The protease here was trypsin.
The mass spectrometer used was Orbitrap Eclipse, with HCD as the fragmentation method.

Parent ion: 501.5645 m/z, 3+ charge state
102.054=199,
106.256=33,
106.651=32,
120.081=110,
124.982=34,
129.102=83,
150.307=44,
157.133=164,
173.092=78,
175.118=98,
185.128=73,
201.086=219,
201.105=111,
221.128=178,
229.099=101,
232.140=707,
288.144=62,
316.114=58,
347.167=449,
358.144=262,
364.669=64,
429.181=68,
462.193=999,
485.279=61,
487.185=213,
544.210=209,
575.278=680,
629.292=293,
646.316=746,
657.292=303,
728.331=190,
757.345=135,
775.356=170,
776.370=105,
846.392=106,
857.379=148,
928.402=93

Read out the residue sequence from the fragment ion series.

The neutral mass calculated from the precursor m/z 501.5645 and charge 3+ is 1501.672 Da.

In the y series, reading runs from the C-terminus and begins at water plus a proton (19.018):
y1 175.118: +156.100 = R
y2 232.140: +57.022 = G
y3 347.167: +115.027 = D
y4 462.193: +115.026 = D
y5 575.278: +113.085 = L/I
y6 646.316: +71.038 = A
y7 775.356: +129.040 = E
y8 846.392: +71.036 = A
Gap from the last y ion to MH+: 656.29 = a gap, left open

b fragments, read from the N-terminus, starting with one proton (1.007):
b2 229.099: +228.092 = a gap that could be D + L/I, or E + V, or M + P, or N + N
b3 358.144: +129.045 = E
b4 487.185: +129.041 = E
b5 544.210: +57.025 = G
b6 657.292: +113.082 = L/I
b7 728.331: +71.039 = A
b8 857.379: +129.048 = E
b9 928.402: +71.023 = A

Result: [228.092 Da]EEGLAEALDDGR, incomplete where a mass is shown. Any L could be I.

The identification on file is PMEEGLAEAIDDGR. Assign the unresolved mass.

The gap of 228.092 is PM, calculated 228.093.
The peptide's calculated mass is 1501.672 Da.

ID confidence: very strong, 99%
Assignments: 462.193 is y4, 646.316 is y6, 232.140 is y2, 575.278 is y5, 347.167 is y3, 657.292 is b6, 629.292 is y6-NH3, 358.144 is b3, 201.086 is int AE, 487.185 is b4, 544.210 is b5, 102.054 is immonium E, 728.331 is b7, 775.356 is y7, 157.133 is int LA-CO, 857.379 is b8, 757.345 is y7-H2O, 201.105 is a2, 846.392 is y8, 229.099 is b2, 175.118 is y1, 928.402 is b9, 173.092 is int AE-CO, 185.128 is int LA, 288.144 is y5(2+), 316.114 is int EEG